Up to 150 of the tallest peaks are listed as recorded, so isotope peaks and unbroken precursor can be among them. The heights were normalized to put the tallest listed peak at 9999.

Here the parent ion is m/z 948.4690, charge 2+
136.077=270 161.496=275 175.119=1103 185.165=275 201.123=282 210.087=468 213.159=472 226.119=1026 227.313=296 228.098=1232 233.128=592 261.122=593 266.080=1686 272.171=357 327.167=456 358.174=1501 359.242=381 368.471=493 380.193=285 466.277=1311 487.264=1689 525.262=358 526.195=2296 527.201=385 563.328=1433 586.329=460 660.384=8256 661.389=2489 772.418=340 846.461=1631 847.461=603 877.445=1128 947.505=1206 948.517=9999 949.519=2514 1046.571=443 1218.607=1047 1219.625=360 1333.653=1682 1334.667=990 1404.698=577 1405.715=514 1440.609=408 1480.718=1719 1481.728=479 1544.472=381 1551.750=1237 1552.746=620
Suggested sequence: GSTVAFDGDVTWPPPPPR
Probability: 0.99
Formula: C87H126N22O26
Mass error: +1.1 ppm
Matched intensity: 47%
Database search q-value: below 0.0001
Protein: NAD(P) transhydrogenase subunit alpha (Pden_4048, A1B9C0)
Protein positions: 362-379
Species: Paracoccus denitrificans
Stretches of unproven order: G1-V4, G8-D9, V10-T11
Annotation:
y6: 660.384
y6+i: 661.389
y13: 1480.718
y12: 1333.653
y7: 846.461
y5: 563.328
y4: 466.277
y14: 1551.750
b3-18: 228.098
y1: 175.119
y11: 1218.607
y12+i: 1334.667
y14+i: 1552.746
y7+i: 847.461
y13+i: 1481.728
b4-18: 327.167
y9: 1046.571
y2: 272.171
internal TV: 201.123

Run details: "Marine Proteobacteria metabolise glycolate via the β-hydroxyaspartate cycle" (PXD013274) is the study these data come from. Organism: Paracoccus denitrificans PD1222. Conditions of this sample: strain: PD1222; material: cells; time: mid-exponential phase; extract: SDS lysate, tryptic peptides (SP3). Enzymatic digestion was performed using trypsin. For these measurements the instrument was Q Exactive.